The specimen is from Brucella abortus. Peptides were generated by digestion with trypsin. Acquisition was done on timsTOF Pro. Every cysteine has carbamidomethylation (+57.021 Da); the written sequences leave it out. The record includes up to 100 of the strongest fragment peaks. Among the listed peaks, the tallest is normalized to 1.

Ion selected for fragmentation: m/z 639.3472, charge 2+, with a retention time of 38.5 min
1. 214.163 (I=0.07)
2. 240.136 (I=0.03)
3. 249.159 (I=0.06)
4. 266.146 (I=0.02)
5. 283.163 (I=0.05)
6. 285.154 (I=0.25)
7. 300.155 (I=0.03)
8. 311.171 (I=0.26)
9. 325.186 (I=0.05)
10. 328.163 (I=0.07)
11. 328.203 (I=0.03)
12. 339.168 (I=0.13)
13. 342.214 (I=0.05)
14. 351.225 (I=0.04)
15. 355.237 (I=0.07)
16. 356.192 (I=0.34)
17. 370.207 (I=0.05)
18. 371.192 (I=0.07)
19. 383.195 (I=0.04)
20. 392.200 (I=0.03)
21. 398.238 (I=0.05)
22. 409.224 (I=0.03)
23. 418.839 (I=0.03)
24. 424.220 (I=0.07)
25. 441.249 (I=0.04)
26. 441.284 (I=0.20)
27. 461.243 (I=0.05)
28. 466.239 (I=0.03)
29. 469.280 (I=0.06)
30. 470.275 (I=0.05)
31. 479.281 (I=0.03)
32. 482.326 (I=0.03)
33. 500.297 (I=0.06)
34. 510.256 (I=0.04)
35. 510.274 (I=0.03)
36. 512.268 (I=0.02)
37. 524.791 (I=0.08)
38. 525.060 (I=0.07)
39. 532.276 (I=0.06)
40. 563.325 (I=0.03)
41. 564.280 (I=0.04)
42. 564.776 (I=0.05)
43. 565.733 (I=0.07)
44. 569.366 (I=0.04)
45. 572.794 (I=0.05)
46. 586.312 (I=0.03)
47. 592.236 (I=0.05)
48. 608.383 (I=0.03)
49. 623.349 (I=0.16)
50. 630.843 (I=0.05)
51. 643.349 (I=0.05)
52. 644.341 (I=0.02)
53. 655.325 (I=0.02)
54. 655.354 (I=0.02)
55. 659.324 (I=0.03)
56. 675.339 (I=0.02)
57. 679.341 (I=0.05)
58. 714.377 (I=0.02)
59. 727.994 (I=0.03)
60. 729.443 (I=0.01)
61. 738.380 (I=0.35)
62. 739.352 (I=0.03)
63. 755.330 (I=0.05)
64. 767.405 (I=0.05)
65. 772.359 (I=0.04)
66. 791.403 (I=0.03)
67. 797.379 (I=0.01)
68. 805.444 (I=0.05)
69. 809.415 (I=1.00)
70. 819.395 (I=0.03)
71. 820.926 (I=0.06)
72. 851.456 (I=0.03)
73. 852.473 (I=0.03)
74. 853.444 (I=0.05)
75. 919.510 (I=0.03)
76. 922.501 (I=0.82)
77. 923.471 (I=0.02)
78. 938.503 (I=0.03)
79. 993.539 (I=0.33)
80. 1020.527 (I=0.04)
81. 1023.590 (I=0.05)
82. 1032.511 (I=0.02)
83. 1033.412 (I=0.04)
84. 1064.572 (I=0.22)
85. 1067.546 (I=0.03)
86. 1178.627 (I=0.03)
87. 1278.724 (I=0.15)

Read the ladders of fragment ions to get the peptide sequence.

The precursor ion (m/z 639.3472, charge 2+) has a neutral mass of 1276.680 Da.

The y-ion series, read from the C-terminus, with a start of 19.018 (water plus a proton):
y? 409.224: +390.206 = an unresolved gap
y? 510.274: +101.050 = T
y? 623.349: +113.075 = L/I
y? 738.380: +115.031 = D
y? 809.415: +71.035 = A
y? 922.501: +113.086 = L/I
y? 993.539: +71.038 = A
y? 1064.572: +71.033 = A
y? 1178.627: +114.055 = N
Step from the last y ion to MH+: 99.06 = V

b series, N-terminal end first, starting from the mass of a proton (1.007):
b? 285.154: +284.147 = possibly F + H, or Q + R
b? 356.192: +71.038 = A
b? 469.280: +113.088 = L/I
b? 655.354: +186.074 = possibly W, or A + D, or E + G

Sequence with mass gaps: VNAALADLT<gap 390.206>. Read L as L or I.

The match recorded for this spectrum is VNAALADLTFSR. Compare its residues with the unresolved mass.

390.206 Da is FSR, whose residues add up to 390.202.
The peptide's calculated mass is 1276.678 Da.

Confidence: 99%
Marked peaks:
ion	m/z
y3	409.224
y4	510.274
y5	623.349
y6	738.380
y7	809.415
y8	922.501
y9	993.539
y10	1064.572
y11	1178.627
b3	285.154
b4	356.192
b5	469.280
b7	655.354
y3-NH3	392.200
y7-H2O	791.403
b4-NH3	339.168
b9-H2O	851.456
a5	441.284
precursor-NH3++	630.843
LAD internal	300.155
NAAL internal	370.207
ALAD internal	371.192